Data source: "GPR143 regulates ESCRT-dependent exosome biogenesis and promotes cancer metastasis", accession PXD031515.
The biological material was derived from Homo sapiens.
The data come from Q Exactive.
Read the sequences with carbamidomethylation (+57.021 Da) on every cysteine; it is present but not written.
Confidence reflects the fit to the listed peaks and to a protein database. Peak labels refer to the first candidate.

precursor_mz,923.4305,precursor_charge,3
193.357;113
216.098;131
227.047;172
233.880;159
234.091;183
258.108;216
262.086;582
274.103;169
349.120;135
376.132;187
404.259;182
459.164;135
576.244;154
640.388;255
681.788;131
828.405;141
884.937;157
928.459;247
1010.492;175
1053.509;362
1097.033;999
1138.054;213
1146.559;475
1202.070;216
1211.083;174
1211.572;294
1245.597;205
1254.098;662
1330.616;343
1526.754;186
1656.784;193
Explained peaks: none made
Putative IDs: unidentified